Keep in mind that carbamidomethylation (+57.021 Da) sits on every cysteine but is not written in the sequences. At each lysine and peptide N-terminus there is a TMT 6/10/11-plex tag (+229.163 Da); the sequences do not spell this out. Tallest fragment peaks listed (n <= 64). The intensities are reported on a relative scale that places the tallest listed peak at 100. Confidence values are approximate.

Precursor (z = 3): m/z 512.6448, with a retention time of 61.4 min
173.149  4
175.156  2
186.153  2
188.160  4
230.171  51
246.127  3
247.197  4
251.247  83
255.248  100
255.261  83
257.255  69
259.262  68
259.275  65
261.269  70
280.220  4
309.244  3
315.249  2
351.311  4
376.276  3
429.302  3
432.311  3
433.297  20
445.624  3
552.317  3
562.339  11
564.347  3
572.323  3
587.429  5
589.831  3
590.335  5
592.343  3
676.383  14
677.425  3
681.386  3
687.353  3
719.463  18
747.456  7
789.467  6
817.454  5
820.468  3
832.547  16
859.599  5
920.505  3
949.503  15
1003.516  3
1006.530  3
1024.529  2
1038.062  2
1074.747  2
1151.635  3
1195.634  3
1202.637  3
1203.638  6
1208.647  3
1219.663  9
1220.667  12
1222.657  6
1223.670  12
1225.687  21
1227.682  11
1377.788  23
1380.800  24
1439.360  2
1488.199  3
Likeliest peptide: KCINEGK
ID confidence: very likely, 90%
Lower-ranked matches: -
Modifications: only the fixed ones
Theoretical neutral mass: 1534.9110 Da
Intensity explained: 18%
Cleavages seen: 6 of 6
Organism: Mytilus galloprovincialis
Order taken from the database: none
Explained peaks:
whole tag	230.17
y(1)+	376.28
y(2)+	433.30
b(5)++	552.32
y(3)+	562.34
b(1)+	587.43
y(4)+	676.38
a(2)+	719.46
b(2)+	747.46
y(5)+	789.47
a(3)+	832.55
y(6)+	949.50

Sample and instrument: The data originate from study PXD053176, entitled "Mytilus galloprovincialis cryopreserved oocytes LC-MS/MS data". The specimen is from Mytilus galloprovincialis. Sample details: material: oocytes; multiplexed conditions: seawater control, DMSO 1.5 M, ethylene glycol 1.5 M, each cryoprotectant with flash freezing or monitored slow freezing; fraction: 6. Protease for the digest: trypsin. MS/MS acquired on LTQ Orbitrap Elite.